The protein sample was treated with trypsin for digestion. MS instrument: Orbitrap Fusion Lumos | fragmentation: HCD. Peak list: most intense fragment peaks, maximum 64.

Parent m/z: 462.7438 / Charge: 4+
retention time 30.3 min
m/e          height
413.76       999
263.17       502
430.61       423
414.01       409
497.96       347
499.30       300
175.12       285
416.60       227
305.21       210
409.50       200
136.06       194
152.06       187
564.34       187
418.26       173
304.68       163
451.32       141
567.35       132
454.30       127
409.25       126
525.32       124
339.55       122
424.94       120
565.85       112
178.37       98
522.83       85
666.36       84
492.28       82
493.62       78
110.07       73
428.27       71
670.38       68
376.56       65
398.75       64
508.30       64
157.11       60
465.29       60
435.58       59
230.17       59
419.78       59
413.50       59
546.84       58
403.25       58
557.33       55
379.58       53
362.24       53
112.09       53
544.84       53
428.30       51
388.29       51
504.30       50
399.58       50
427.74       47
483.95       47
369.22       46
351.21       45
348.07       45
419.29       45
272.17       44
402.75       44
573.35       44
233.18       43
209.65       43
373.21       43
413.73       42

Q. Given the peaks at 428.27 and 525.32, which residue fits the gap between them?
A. Between the peaks lies a gap of 97.05, matching proline (P), for which the residue mass is 97.05.

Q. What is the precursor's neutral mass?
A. 1846.946 Da, obtained as 4 × (m/z − 1.00728).

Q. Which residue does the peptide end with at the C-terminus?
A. Residue: arginine (R).

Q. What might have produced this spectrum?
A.
1. (+304.21)-TK(+304.21)S(+79.97)HT(+79.97)PPRR - probable
2. (+304.21)-T(+79.97)K(+304.21)SHT(+79.97)PPRR - outside chance

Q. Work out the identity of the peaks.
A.
y1	175.12
y3	428.27
y4	525.32
y4++	263.17
b2++	419.78
y1-H2O	157.11
y4-NH3	508.30
y5-H3PO4++	304.68
y6-H3PO4++	373.21
b3-H3PO4++	454.30
b4-H3PO4++	522.83
immonium H	110.07
immonium R-NH3	112.09
intact tag	305.21

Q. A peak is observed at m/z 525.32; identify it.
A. The peak at m/z 525.32 is the ion y4, which here means the last 4 residues (PPRR), charge 1+.

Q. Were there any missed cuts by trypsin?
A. 2: after K2 and R8.